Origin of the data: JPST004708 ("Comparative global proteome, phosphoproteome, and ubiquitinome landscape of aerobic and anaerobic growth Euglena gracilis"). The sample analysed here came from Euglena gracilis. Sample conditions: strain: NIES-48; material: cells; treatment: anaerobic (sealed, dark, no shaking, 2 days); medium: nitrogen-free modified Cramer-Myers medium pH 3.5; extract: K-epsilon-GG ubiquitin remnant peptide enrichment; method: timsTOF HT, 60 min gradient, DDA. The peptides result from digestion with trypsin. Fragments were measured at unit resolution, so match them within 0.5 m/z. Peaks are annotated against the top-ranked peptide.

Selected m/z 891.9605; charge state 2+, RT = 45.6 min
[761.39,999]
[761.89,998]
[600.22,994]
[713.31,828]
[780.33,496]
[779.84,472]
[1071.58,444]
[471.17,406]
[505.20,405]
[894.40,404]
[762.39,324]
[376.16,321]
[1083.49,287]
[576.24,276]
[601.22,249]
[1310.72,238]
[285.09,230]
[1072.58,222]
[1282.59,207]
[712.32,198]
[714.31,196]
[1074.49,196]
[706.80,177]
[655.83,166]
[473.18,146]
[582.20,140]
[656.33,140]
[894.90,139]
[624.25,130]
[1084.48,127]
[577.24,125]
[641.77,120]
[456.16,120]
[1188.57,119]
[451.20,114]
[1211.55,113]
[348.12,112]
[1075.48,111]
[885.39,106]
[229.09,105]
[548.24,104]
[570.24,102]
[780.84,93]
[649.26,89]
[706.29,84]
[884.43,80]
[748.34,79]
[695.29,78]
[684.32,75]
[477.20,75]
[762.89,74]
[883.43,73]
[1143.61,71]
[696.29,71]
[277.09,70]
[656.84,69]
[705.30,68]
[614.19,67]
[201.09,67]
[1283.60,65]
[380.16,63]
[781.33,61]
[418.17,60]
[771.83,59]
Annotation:
505.20,y_4+
649.26,y_6+ +SG
748.34,y_7+ +V
1071.58,y_10+ +PLI
1310.72,y_13+ +PAA
655.83,y_13++
713.31,y_14++ +N
761.39,y_15++ +P
473.18,b_4+
570.24,b_5+ +P
712.32,b_7+ +AA
456.16,b_4-NH3+
624.25,b_6-NH3+
695.29,b_7-NH3+
684.32,a_7+
1072.58,y_10+ iso1
Candidate: FNPNPAAPLIVSGGWDK (firm, 99%)
Precursor mass error: -2.0 ppm
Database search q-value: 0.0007